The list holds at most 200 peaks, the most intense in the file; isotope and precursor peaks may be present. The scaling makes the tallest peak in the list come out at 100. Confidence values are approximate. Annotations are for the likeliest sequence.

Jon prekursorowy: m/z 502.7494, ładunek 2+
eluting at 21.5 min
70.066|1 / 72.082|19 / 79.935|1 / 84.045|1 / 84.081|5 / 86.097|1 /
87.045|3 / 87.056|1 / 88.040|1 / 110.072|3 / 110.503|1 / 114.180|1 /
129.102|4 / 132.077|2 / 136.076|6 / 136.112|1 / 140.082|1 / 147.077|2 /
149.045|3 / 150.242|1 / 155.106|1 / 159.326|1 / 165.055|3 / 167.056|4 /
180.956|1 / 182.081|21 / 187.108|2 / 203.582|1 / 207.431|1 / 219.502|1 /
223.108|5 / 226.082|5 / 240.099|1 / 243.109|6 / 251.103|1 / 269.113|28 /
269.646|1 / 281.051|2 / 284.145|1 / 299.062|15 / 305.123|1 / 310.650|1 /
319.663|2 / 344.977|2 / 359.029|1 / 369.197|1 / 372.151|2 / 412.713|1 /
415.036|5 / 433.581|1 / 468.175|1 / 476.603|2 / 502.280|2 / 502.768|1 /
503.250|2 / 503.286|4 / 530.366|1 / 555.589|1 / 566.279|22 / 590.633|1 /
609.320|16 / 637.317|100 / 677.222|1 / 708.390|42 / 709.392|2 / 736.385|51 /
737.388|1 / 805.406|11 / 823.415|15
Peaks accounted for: 182.081: y(1); 269.113: y(2); 566.279: b(5); 637.317: b(6); 736.385: b(7); 823.415: b(8); 251.103: y(2)-H2O; 310.650: b(6)-NH3(2+); 805.406: b(8)-H2O; 609.320: a(6); 708.390: a(7); 187.108: int. VS; 72.082: immonium V; 84.045: immonium Q-NH3; 110.072: immonium H; 136.076: immonium Y; 709.392: a(7) 13C; 737.388: b(7) 13C
Interpretation: HRGSQAVSY
Probability: 99%
Chemical formula: C42H65N15O14
Calculated monoisotopic mass: 1003.4835 Da
Mass error: +0.7 ppm
Bonds covered: 4 of 8
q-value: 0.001
Measured neutral mass: 1003.484 Da

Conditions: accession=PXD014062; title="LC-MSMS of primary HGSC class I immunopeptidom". The sample analysed here came from Homo sapiens. Survey of the MHC class I immunopeptidome of primary high-grade serous ovarian cancer tumors to find tumor-specific antigens, including those from non-exonic and aberrantly expressed sequences. Each tumor was analysed separately, with some tumors injected twice; there are no treatment or control groups. Conditions of this sample: material: ovarian tumor tissue; clinical group: high-grade serous ovarian carcinoma; extract: MHC class I immunoprecipitated peptides (W6/32). Protease: none. The mass spectrometer was Q Exactive HF.